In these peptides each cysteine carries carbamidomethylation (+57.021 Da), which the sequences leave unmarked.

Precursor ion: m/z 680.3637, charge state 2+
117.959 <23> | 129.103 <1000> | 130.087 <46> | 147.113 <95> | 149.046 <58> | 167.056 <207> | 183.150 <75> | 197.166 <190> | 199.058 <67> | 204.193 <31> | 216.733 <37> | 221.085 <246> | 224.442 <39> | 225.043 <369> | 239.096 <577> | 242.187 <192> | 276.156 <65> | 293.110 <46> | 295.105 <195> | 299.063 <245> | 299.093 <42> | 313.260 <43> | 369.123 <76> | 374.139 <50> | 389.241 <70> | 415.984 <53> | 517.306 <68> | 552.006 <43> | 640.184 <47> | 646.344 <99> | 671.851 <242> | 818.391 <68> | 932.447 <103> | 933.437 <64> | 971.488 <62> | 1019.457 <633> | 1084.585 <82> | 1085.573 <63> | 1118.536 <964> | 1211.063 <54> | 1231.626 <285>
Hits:
#1 KIVSNGDEQLEK: 0.99
Modifications: none
Mass error: +6.4 ppm
Bonds covered: 10 of 11
Source protein: Rab GTPase-activating protein 1-like (RABGAP1L, Q5R372)
Residues: 46-57
Organism: Homo sapiens
Measured neutral mass: 1358.713 Da
Stretches of unproven order: G6-D7
What each peak is:
y1-H2O: 129.103
y1-NH3: 130.087
y1: 147.113
b2: 242.187
y2: 276.156
a3: 313.260
y3: 389.241
y4: 517.306
y5: 646.344
p-NH3++: 671.851
y7: 818.391
y8: 932.447
b9: 971.488
y9: 1019.457
y10: 1118.536
y11: 1231.626

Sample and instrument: The analysed material came from Homo sapiens. The spectra were recorded with HCD fragmentation.